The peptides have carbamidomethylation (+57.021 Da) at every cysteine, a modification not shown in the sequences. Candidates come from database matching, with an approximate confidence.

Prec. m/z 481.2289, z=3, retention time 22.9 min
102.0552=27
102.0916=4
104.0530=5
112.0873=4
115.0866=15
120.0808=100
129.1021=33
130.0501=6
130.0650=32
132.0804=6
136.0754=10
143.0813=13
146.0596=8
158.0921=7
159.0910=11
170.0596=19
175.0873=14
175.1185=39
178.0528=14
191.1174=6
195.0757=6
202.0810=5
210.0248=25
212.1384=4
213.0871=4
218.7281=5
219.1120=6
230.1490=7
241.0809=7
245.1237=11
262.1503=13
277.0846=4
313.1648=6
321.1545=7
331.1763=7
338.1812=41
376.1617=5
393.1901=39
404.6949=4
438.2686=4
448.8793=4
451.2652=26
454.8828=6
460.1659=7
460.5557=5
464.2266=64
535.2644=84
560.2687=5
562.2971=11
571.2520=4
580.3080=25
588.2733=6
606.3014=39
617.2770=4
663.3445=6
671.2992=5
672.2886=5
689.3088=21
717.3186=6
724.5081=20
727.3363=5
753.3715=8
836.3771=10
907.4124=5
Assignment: TKNSEEFAAAMSR (98%)
Modifications: none | Calculated monoisotopic mass: 1440.6667 Da | Explained intensity: 58% | Precursor neutral mass: 1440.665 Da | Order not fixed by the main ion series: T1-K2, N3-E5
Ion assignments:
120.0808,immonium F
535.2644,y5
464.2266,y4
606.3014,y6
175.1185,y1
393.1901,y3
102.0552,immonium E
689.3088,b6
115.0866,AA-CO internal
262.1503,y2
143.0813,AA internal
245.1237,y2-NH3
836.3771,b7
753.3715,y7
230.1490,b2
460.1659,NSEE internal
158.0921,y1-NH3
191.1174,FA-CO internal
219.1120,FA internal
671.2992,b6-H2O
560.2687,b5
104.0530,immonium M
202.0810,NS internal
672.2886,b6-NH3
907.4124,b8
376.1617,y3-NH3
212.1384,b2-H2O
112.0873,immonium R-NH3

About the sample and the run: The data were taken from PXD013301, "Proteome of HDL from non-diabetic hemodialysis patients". The sample was sourced from Homo sapiens. The study characterises the protein composition of HDL particles isolated from plasma of non-diabetic hemodialysis patients and compares it with HDL from healthy potential kidney donors. Label-free quantification identifies HDL proteins that are more or less abundant in hemodialysis patients. Recorded for this sample: material: HDL from plasma; clinical group: healthy control (potential kidney donor). The proteins underwent trypsin digestion. The peptides were measured on Q Exactive.